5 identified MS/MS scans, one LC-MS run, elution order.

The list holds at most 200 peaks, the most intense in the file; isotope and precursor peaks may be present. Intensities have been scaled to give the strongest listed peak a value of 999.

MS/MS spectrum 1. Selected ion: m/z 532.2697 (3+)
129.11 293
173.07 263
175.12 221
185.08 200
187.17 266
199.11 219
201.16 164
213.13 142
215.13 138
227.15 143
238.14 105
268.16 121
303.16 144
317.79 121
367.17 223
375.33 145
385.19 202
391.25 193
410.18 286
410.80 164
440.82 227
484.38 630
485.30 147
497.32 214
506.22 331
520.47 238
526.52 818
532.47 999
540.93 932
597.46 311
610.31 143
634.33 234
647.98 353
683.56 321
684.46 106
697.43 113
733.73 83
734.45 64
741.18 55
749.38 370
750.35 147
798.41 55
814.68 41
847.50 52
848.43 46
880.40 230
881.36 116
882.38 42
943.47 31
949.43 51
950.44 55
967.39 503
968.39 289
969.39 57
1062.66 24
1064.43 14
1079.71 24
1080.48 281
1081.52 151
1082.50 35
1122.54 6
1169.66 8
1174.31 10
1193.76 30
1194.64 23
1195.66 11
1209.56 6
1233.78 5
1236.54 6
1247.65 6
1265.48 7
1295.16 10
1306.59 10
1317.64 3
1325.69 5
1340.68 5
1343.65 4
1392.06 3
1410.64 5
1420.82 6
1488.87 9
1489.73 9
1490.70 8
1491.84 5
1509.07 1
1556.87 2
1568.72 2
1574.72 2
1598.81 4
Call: QTATILSMDKDCLR 0.90
Peak identities:
- y1, 175.12
- b2-NH3, 213.13
- y6²⁺, 375.33
- b4-NH3, 385.19
- y3, 391.25
- y7²⁺, 440.82
- y8²⁺, 484.38
- b5-H2O, 497.32
- y4, 506.22
- parent-H2O³⁺, 526.52
- y9²⁺, 540.93
- y10²⁺, 597.46
- b6-H2O, 610.31
- y5, 634.33
- y11²⁺, 647.98
- y12²⁺, 683.56
- b7-H2O, 697.43
- y13²⁺, 733.73
- y6, 749.38
- y6 M+1, 750.35
- y7, 880.40
- y7 M+1, 881.36
- b9-H2O, 943.47
- y8-H2O, 949.43
- y8-NH3, 950.44
- y8, 967.39
- y8 M+1, 968.39
- y9, 1080.48
- y9 M+1, 1081.52
- y10, 1193.76
- y10 M+1, 1194.64

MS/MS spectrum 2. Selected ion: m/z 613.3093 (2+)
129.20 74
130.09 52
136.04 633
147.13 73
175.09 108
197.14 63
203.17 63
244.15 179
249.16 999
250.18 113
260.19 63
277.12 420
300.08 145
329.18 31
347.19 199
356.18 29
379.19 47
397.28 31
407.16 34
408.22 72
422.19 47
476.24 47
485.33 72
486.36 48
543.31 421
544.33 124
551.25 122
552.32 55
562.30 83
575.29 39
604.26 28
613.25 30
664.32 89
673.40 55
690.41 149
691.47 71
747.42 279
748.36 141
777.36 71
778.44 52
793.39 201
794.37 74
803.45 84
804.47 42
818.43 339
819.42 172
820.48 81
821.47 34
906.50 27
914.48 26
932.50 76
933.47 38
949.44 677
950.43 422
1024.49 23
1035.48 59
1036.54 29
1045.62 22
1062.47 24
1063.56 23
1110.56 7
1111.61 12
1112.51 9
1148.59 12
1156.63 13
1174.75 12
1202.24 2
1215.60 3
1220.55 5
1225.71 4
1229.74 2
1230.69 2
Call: YIMAGFPVCPK 0.90
Peak identities:
- y1-H2O, 129.20
- y1, 147.13
- y2, 244.15
- a2, 249.16
- b2, 277.12
- y3-H2O, 329.18
- y3, 347.19
- b3, 408.22
- y5, 543.31
- y5 M+1, 544.33
- parent-H2O²⁺, 604.26
- y6-NH3, 673.40
- y6, 690.41
- y6 M+1, 691.47
- y7, 747.42
- y7 M+1, 748.36
- y8, 818.43
- y8 M+1, 819.42
- y9-NH3, 932.50
- y9-NH3 M+1, 933.47
- y9, 949.44
- y9 M+1, 950.43
- y10-NH3, 1045.62

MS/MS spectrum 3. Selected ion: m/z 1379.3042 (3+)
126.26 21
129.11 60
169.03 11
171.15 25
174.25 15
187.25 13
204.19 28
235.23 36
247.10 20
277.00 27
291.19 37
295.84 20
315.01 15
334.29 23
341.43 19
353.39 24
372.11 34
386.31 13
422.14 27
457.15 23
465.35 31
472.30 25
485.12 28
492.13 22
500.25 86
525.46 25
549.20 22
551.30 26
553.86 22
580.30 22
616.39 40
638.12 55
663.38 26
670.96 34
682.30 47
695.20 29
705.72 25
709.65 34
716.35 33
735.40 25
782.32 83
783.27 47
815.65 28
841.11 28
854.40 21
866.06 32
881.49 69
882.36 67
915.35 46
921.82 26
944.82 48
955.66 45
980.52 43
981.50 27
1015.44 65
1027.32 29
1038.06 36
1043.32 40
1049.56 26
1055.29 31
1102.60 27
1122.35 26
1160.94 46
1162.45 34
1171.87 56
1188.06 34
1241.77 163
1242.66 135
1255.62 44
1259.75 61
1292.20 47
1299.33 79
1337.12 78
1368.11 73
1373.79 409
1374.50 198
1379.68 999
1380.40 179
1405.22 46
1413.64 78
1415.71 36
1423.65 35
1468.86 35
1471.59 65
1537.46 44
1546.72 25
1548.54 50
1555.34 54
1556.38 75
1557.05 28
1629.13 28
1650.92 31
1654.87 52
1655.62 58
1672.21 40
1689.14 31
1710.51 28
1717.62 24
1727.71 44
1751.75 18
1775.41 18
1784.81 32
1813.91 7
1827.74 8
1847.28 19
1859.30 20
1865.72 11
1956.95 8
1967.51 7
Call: ELKEQAQQAGLDDEVPHGQESDLFSETSSVVSGSEMSGK 0.99
PTMs: none; Precursor mass error: +2.3 ppm; Residues whose order the peaks leave open: E1-E4, Q5-Q7, Q8-V15, G18-L23, S25-E26, T27-S29, G38-K39
Peak identities:
- y1-H2O, 129.11
- y2, 204.19
- y3, 291.19
- y4, 422.14
- a4, 472.30
- b4, 500.25
- y5, 551.30
- y6, 638.12
- b6-NH3, 682.30
- y7, 695.20
- y8, 782.32
- y8 M+1, 783.27
- y9, 881.49
- b17²⁺, 944.82
- y10, 980.52
- y10 M+1, 981.50
- y11-H2O, 1049.56
- y24²⁺, 1241.77
- y13, 1255.62
- b23²⁺, 1259.75
- y15, 1471.59
- y30-H2O²⁺, 1546.72
- b15, 1654.87
- y32²⁺, 1655.62
- b16, 1751.75

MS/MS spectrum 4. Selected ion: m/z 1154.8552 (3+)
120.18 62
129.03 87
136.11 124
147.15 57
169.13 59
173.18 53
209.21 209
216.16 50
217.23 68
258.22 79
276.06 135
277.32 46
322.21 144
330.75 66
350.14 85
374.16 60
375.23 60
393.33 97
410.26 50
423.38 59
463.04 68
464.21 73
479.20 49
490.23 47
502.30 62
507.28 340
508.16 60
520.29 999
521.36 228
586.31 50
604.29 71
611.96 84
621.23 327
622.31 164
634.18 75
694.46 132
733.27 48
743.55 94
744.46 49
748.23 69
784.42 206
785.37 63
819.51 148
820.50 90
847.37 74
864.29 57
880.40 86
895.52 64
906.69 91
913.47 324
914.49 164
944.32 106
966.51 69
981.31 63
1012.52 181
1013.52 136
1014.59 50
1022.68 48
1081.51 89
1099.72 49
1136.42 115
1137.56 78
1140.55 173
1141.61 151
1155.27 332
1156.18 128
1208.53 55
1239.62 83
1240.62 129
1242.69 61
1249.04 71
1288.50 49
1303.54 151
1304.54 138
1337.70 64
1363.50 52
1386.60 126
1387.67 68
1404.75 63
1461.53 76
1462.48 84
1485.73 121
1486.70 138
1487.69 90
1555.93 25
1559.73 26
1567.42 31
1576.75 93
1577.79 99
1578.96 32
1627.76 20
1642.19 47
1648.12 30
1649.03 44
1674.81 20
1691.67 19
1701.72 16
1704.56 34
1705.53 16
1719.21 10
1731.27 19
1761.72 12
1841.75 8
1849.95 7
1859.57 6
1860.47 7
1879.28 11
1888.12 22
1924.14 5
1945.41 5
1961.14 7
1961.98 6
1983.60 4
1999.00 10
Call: AHIANPSGASTECFVTDNADGTYQVEYTPFEK 0.90
Peak identities:
- Imm-F, 120.18
- y1-H2O, 129.03
- Imm-Y, 136.11
- y1, 147.15
- b2, 209.21
- y2-H2O, 258.22
- y2, 276.06
- b3, 322.21
- b4, 393.33
- b9²⁺, 410.26
- y3, 423.38
- b5-NH3, 490.23
- y4-H2O, 502.30
- b5, 507.28
- b5 M+1, 508.16
- y4, 520.29
- y4 M+1, 521.36
- b6-H2O, 586.31
- y5, 621.23
- y5 M+1, 622.31
- b15²⁺, 743.55
- y6, 784.42
- y6 M+1, 785.37
- b9, 819.51
- b9 M+1, 820.50
- y7-H2O, 895.52
- y7, 913.47
- y7 M+1, 914.49
- b19²⁺, 944.32
- y8, 1012.52
- y8 M+1, 1013.52
- b12, 1136.42
- b12 M+1, 1137.56
- y9, 1140.55
- y9 M+1, 1141.61
- b13, 1239.62
- y10, 1303.54
- y10 M+1, 1304.54
- b14 or y25²⁺, 1386.60
- y11, 1404.75
- b15, 1485.73
- b15 M+1, 1486.70
- y13-NH3, 1559.73
- y13, 1576.75
- y13 M+1, 1577.79
- b17, 1701.72

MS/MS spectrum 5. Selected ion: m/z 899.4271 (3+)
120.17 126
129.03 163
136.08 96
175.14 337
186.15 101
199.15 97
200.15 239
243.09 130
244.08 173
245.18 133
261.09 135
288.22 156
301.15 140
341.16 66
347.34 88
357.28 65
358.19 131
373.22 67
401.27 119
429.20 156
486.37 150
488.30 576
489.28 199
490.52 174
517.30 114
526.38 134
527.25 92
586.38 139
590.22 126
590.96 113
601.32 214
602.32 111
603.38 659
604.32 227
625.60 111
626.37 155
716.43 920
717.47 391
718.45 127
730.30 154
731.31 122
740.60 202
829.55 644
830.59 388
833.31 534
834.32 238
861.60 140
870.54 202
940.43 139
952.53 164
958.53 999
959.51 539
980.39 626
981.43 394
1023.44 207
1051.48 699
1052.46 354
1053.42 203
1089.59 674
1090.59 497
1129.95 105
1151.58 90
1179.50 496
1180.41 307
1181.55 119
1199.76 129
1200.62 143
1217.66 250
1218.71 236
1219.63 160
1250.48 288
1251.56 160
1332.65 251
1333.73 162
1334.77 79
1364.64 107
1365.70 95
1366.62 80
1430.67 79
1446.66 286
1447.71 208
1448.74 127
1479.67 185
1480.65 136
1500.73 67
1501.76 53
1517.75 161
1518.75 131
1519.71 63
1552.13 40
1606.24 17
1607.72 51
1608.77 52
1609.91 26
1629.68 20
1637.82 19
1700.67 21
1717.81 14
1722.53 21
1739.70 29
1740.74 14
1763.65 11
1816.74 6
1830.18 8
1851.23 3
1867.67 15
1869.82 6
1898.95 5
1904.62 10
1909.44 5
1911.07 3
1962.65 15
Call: SRELDECFAQANDQMEILDSLIR 0.90
Peak identities:
- Imm-F, 120.17
- y1, 175.14
- b2, 244.08
- y2, 288.22
- b5²⁺, 301.15
- b3, 373.22
- y3, 401.27
- b4, 486.37
- y4, 488.30
- y4 M+1, 489.28
- b9²⁺, 526.38
- y5-NH3, 586.38
- b10²⁺, 590.22
- b5, 601.32
- b5 M+1, 602.32
- y5, 603.38
- y5 M+1, 604.32
- y6, 716.43
- y6 M+1, 717.47
- b6, 730.30
- b13²⁺, 740.60
- y7, 829.55
- y7 M+1, 830.59
- b7, 833.31
- b7 M+1, 834.32
- y8, 958.53
- y8 M+1, 959.51
- b8, 980.39
- b8 M+1, 981.43
- a9, 1023.44
- b9, 1051.48
- b9 M+1, 1052.46
- y9, 1089.59
- y9 M+1, 1090.59
- b10, 1179.50
- b10 M+1, 1180.41
- y10-NH3, 1200.62
- y10, 1217.66
- y10 M+1, 1218.71
- b11, 1250.48
- b11 M+1, 1251.56
- y11, 1332.65
- y11 M+1, 1333.73
- b12, 1364.64
- b12 M+1, 1365.70
- y12, 1446.66
- y12 M+1, 1447.71
- b13, 1479.67
- b13 M+1, 1480.65
- y13-NH3, 1500.73
- y13-NH3 M+1, 1501.76
- y13, 1517.75
- y13 M+1, 1518.75
- b14, 1607.72
- b14 M+1, 1608.77
- b16, 1867.67

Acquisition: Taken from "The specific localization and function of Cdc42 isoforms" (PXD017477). Species of origin: Homo sapiens. The study asks whether the two splice isoforms of CDC42, the ubiquitous (CDC42u) and the brain isoform (CDC42b), bind different partners. GFP-tagged constitutively active forms of each isoform, and a GFP-only control, were expressed in HEK cells and pulled down with GFP-Trap beads. Co-precipitated proteins were identified by LC-MS/MS with 4 replicates per condition. Experimental condition: strain: HEK; material: cell lysate; extract: GFP-Trap immunoprecipitation, on-bead trypsin/LysC digest; time: 2 days after transfection. Enzymatic digestion was performed using trypsin. Run on Orbitrap Fusion, fragmented with HCD. Expect fragment mass errors of up to 0.5 m/z.